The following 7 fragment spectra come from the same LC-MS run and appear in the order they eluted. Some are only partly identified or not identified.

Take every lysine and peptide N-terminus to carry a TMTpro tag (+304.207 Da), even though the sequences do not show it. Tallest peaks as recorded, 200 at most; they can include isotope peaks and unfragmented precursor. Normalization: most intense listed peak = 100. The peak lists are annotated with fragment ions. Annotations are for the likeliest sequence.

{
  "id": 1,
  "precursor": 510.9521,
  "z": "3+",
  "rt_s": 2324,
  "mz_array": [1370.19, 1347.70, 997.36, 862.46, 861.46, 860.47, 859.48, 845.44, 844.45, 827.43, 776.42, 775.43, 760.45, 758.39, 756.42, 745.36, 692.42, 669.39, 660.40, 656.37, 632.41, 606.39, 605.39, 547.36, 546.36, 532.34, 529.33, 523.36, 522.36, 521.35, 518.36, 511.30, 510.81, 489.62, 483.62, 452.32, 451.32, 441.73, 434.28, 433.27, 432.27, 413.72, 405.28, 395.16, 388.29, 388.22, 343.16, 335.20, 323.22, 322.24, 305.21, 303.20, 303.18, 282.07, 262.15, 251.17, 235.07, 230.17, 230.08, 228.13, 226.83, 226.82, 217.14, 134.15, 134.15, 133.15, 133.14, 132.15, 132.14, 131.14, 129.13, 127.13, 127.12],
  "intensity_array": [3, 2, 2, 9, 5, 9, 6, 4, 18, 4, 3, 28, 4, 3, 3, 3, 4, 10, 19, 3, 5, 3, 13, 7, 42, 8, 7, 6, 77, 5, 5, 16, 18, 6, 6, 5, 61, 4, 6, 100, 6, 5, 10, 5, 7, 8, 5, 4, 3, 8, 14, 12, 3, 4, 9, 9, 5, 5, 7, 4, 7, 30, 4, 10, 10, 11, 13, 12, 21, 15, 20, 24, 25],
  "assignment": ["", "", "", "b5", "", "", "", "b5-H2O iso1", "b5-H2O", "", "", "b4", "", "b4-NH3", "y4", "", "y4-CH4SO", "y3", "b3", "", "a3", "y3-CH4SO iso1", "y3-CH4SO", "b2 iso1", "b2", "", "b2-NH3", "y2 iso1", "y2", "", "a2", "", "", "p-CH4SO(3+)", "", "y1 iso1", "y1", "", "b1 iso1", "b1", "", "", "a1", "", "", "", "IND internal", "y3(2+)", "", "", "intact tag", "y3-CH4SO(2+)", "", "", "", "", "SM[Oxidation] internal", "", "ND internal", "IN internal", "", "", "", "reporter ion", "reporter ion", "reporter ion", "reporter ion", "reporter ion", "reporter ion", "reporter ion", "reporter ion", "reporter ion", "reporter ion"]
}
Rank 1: QINDSM[Oxidation]AK
P(correct): 0.99

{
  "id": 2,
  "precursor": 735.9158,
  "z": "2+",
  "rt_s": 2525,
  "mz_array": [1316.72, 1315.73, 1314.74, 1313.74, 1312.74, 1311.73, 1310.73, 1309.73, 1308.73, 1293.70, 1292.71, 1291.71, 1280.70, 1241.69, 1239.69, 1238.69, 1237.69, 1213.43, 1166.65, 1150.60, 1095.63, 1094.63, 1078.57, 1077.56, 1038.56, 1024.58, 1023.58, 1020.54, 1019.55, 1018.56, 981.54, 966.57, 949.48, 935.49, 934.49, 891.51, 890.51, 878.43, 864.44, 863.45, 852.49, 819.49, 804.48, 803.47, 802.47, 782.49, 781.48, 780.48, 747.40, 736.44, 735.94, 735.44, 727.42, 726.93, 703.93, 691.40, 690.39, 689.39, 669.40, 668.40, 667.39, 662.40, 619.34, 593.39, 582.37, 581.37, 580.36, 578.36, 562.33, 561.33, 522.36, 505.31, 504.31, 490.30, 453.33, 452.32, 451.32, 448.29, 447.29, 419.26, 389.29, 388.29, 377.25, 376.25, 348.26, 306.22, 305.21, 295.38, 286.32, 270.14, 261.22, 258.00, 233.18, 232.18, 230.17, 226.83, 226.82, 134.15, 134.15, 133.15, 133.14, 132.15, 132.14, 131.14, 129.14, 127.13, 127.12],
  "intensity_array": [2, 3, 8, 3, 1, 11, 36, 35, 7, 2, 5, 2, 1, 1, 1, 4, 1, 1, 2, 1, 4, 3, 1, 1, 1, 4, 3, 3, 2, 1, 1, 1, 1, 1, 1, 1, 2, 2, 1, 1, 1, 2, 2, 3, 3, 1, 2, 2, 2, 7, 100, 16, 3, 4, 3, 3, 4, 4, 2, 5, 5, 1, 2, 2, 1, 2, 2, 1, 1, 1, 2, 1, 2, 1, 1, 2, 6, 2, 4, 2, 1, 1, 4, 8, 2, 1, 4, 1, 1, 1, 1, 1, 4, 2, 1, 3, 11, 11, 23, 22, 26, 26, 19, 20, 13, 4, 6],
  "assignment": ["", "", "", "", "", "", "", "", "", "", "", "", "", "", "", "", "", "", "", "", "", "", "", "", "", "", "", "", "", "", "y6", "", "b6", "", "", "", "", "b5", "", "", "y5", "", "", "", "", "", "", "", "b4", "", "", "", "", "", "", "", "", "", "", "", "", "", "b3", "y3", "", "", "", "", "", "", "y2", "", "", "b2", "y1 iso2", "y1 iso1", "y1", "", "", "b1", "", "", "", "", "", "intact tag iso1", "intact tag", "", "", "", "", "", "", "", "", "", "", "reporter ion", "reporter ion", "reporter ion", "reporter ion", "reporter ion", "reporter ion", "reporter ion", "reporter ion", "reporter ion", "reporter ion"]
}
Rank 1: NAEQMAAK
P(correct): 0.90
Looks chimeric with: AAGGQLSEK, charge 2, m/z 734.93; its peaks: b2 at 447.29; b3 at 504.31; b4 at 561.33; y2 at 580.36; y3 at 667.39; b5 at 689.39; y4 at 780.48; b6 at 802.47

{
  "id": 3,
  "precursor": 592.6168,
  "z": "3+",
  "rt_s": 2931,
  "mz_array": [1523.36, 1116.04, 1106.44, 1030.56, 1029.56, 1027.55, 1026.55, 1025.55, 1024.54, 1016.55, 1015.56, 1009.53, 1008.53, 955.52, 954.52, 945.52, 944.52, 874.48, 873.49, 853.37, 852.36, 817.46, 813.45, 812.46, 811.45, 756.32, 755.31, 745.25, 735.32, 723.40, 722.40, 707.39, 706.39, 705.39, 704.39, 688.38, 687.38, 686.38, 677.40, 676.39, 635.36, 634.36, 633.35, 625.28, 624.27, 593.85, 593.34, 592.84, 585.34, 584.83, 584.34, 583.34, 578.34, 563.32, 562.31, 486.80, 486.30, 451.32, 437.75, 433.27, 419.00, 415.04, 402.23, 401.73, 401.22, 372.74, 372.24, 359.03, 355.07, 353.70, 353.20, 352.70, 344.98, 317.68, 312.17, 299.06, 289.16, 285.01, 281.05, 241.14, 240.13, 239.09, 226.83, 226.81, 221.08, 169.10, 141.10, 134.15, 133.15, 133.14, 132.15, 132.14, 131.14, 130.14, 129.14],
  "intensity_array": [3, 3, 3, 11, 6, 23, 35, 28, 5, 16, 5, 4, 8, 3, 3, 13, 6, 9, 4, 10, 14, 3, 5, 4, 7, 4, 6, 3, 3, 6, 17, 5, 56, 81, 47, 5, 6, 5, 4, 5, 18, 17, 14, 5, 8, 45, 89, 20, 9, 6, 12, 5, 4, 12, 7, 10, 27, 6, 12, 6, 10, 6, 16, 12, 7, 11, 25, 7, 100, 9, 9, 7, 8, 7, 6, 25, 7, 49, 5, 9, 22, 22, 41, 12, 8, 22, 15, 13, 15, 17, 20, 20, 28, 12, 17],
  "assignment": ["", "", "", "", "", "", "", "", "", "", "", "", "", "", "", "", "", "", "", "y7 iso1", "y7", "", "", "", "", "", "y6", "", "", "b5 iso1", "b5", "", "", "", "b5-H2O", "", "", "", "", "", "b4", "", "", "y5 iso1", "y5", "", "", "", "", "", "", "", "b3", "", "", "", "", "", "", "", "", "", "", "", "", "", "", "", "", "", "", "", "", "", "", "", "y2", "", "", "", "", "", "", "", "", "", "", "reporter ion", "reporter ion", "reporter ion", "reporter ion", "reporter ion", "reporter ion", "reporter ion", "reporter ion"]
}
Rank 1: ATTGSMAPMGYDNR
P(correct): 0.90

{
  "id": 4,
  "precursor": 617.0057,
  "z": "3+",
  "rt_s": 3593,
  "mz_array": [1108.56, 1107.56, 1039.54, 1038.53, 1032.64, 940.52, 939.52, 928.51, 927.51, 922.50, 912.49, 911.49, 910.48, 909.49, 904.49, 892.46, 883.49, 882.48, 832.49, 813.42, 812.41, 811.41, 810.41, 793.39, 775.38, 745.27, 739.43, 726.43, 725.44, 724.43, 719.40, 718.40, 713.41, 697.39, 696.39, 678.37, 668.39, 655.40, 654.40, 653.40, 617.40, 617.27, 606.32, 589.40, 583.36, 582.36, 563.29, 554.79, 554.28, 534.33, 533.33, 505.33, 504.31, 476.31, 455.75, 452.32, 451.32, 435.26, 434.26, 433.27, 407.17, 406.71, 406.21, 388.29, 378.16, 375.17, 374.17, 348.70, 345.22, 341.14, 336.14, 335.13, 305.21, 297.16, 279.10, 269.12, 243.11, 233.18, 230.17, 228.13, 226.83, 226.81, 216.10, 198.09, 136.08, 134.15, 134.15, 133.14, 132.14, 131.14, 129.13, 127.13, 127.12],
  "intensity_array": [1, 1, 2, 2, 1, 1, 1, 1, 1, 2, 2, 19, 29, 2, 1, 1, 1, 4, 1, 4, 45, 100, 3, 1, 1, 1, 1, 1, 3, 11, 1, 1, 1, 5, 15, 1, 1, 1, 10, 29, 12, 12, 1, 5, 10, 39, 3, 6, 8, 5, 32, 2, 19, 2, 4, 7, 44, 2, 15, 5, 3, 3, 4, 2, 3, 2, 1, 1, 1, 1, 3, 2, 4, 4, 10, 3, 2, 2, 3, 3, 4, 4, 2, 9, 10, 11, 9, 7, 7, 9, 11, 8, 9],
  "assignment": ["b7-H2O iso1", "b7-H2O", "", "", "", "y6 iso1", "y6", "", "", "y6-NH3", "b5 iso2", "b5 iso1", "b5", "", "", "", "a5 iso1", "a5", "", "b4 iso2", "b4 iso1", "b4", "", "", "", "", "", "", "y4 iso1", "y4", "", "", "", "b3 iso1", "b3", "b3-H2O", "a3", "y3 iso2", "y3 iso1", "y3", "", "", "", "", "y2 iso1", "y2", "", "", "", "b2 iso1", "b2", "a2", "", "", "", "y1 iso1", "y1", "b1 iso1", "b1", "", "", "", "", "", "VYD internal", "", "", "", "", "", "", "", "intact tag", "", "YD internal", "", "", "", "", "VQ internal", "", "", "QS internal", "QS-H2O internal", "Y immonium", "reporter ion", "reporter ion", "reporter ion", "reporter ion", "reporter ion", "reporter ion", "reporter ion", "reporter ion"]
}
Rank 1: EVYDVQSAAMK
P(correct): 0.99

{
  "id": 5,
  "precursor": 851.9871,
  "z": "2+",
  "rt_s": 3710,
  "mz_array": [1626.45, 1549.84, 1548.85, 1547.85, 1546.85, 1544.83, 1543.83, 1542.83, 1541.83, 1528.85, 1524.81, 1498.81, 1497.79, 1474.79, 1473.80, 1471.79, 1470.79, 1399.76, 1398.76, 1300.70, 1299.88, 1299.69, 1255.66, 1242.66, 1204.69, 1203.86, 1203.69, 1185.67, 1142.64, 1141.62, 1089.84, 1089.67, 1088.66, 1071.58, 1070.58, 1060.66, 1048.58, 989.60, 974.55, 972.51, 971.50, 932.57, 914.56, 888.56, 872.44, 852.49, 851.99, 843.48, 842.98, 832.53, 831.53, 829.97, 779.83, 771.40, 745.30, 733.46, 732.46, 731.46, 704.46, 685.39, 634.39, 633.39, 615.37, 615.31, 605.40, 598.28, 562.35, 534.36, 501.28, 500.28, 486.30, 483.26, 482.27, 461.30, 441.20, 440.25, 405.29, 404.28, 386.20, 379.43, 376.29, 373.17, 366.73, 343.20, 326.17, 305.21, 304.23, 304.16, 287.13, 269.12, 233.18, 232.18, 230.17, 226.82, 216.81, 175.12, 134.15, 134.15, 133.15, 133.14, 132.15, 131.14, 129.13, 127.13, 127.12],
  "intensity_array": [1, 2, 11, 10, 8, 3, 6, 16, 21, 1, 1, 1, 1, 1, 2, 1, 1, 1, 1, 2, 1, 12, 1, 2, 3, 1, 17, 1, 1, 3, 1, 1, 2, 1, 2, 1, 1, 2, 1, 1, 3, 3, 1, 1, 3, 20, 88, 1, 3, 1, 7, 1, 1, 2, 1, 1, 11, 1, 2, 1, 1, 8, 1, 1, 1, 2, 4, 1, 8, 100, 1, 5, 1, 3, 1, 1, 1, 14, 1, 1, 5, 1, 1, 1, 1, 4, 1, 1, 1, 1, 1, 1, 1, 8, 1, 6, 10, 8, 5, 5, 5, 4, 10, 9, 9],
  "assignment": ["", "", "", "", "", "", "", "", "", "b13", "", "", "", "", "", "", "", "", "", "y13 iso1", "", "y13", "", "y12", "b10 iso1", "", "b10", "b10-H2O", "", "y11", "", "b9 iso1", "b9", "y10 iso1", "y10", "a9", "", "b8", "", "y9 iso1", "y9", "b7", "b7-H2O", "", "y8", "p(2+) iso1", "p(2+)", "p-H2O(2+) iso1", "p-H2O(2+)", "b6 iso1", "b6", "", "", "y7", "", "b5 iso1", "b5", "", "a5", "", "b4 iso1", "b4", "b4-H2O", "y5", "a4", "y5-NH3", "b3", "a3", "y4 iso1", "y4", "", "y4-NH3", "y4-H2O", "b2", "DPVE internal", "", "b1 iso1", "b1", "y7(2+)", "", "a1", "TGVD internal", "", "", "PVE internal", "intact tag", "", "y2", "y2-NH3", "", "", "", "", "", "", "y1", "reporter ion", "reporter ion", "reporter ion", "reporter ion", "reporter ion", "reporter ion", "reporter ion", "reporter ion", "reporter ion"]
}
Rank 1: VGTAVVTGVDPVER
P(correct): 0.99

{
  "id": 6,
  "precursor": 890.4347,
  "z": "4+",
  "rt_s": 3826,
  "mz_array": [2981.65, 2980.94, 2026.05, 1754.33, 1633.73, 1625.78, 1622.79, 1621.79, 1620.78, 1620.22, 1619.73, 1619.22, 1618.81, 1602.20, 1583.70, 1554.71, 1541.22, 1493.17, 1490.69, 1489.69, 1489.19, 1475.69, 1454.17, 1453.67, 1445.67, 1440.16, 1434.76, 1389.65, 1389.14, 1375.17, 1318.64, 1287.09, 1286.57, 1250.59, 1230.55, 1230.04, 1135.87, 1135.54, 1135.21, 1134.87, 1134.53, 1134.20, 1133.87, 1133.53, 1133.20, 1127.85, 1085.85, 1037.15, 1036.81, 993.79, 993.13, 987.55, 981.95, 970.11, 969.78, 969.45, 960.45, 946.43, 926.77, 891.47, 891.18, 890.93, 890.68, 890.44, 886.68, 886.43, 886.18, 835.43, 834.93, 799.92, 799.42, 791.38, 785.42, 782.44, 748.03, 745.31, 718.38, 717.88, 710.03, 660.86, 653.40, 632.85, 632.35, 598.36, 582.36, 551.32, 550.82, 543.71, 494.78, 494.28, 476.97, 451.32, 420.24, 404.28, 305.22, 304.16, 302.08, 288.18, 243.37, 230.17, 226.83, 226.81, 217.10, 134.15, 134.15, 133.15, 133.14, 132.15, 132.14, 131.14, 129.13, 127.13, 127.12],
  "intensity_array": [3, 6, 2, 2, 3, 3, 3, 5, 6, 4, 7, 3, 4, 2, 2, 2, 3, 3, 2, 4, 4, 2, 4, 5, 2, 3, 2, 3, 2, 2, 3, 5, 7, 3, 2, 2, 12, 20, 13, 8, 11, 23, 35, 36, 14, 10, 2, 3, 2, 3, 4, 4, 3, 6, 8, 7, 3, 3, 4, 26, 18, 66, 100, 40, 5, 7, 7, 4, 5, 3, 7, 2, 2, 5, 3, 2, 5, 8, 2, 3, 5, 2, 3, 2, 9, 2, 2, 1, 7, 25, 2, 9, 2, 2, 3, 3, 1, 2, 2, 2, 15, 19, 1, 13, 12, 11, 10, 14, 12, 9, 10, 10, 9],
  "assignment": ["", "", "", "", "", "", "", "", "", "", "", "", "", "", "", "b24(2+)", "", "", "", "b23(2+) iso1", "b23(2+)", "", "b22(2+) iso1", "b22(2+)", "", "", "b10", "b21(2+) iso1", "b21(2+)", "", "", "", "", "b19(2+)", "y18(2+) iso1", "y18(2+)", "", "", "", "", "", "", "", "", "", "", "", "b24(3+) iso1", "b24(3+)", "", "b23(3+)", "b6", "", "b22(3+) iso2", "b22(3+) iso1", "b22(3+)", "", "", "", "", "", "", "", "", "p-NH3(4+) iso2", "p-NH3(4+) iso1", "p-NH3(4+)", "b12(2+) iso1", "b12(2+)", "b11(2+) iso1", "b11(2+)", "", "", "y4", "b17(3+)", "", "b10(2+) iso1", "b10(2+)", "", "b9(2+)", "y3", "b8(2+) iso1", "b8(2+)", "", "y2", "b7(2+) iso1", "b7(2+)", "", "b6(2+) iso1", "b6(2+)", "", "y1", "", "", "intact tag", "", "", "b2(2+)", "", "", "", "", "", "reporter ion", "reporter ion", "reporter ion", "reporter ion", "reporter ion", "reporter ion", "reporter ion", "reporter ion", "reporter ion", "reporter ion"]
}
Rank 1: NRPSLDIYGNYAMNGRDEEYNEAMK
P(correct): 0.50
Could also be: NRPSLDLYGNYAMNGRDEEYNEAMK (confidence 0.50)
Mass alone cannot separate the I and L versions.

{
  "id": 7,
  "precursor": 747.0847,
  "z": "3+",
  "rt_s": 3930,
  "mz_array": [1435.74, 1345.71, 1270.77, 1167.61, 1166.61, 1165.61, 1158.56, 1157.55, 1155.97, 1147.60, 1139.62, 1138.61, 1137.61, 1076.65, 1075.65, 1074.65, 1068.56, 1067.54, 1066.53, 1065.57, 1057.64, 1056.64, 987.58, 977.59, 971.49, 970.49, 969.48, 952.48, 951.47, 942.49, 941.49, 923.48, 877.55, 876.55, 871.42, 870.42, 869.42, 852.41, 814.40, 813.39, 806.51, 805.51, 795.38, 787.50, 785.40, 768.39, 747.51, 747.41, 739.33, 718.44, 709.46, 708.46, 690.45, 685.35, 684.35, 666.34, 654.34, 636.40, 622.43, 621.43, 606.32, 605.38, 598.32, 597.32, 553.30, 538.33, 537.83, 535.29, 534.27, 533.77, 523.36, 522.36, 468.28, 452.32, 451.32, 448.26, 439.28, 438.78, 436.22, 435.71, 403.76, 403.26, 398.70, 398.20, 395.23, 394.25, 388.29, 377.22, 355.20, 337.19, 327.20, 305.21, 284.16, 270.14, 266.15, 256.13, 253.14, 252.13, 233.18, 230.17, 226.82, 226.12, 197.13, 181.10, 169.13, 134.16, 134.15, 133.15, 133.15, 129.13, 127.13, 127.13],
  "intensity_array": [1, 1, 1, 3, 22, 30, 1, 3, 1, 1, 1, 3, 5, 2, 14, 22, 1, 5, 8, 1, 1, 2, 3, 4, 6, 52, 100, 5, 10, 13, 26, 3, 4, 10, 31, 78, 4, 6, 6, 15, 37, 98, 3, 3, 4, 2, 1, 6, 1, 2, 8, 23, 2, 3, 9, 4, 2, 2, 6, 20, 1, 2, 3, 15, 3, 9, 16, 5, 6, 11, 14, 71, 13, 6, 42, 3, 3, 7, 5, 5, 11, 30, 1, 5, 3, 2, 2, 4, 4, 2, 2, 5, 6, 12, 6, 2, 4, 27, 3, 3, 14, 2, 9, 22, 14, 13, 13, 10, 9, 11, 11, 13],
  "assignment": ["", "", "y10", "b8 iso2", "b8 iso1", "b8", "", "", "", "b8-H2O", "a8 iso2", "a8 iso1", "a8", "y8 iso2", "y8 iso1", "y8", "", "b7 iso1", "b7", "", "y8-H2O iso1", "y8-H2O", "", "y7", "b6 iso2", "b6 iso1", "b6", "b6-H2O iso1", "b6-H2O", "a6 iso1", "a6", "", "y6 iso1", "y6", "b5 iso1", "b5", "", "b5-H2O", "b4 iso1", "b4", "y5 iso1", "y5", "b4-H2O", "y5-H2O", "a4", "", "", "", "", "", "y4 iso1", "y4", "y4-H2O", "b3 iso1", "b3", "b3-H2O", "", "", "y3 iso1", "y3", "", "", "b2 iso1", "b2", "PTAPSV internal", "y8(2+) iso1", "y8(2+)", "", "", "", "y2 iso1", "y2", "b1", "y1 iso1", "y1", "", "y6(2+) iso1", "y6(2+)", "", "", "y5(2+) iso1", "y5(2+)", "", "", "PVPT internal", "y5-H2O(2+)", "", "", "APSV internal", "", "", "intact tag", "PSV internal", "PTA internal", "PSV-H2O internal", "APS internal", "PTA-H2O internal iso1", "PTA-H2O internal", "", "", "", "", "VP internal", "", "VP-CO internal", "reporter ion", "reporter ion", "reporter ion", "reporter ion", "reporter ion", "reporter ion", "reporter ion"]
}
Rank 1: YESEGVPVPTAPSVAK
P(correct): 0.99

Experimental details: Source organism: Bdellovibrio bacteriovorus HD100. Sample details: strain: HD100 and K-12 MG1655; material: cell pellet; genotype: wild type; medium: Ca/HEPES buffer. The digestion used trypsin. Acquired on Orbitrap Fusion Lumos.